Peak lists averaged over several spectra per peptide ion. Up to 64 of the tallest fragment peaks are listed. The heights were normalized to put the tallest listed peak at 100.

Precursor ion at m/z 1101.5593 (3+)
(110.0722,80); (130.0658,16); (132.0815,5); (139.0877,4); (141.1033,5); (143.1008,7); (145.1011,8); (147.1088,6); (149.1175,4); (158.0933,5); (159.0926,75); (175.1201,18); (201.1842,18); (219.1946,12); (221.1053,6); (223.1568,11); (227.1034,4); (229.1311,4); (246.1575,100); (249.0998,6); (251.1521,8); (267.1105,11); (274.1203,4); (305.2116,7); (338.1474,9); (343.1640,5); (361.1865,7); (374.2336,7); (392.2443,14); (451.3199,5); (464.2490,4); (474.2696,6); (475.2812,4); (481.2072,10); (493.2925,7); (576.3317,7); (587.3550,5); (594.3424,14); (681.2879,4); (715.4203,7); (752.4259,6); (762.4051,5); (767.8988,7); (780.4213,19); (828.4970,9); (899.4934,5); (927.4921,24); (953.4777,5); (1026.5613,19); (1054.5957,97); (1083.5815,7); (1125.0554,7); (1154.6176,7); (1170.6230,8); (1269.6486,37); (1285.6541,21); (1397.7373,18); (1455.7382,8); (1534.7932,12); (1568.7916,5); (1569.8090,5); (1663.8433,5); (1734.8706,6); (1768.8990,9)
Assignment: [+304.2054]-STTWFVGADWLAEHIDDPEIQIIDAR, firm
Elemental formula: C143[13C]7H224N37[15N]O46; Theoretical neutral mass: 3301.6562 Da; Protein's organism: Escherichia coli
Marked peaks:
| m/z | ion |
|---|---|
| 110.0722 | immonium H |
| 158.0933 | y1-NH3 |
| 159.0926 | immonium W |
| 175.1201 | y1 |
| 223.1568 | internal-HI-CO |
| 227.1034 | internal-PE |
| 229.1311 | y2-NH3 |
| 246.1575 | y2 |
| 249.0998 | internal-EH-H2O |
| 251.1521 | internal-HI |
| 267.1105 | internal-EH |
| 305.2116 | tag ion |
| 338.1474 | internal-AEH |
| 343.1640 | internal-VGAD |
| 361.1865 | y3 |
| 392.2443 | b1 |
| 474.2696 | y4 |
| 475.2812 | b2-H2O |
| 481.2072 | internal-HIDD |
| 493.2925 | b2 |
| 576.3317 | b3-H2O |
| 587.3550 | y5 |
| 594.3424 | b3 |
| 715.4203 | y6 |
| 752.4259 | a4 |
| 762.4051 | b4-H2O |
| 767.8988 | y13^2+ |
| 780.4213 | b4 |
| 828.4970 | y7 |
| 899.4934 | a5 |
| 927.4921 | b5 |
| 953.4777 | b14^2+ |
| 1026.5613 | b6 |
| 1054.5957 | y9 |
| 1083.5815 | b7 |
| 1125.0554 | b17^2+ |
| 1154.6176 | b8 |
| 1269.6486 | b9 |
| 1397.7373 | y12 |
| 1455.7382 | b10 |
| 1534.7932 | y13 |
| 1568.7916 | b11 |
| 1569.8090 | b11 isotope |
| 1663.8433 | y14 |
| 1734.8706 | y15 |
| 1768.8990 | b13 |

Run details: This sample is of Escherichia coli origin. Fragment ions were generated by HCD.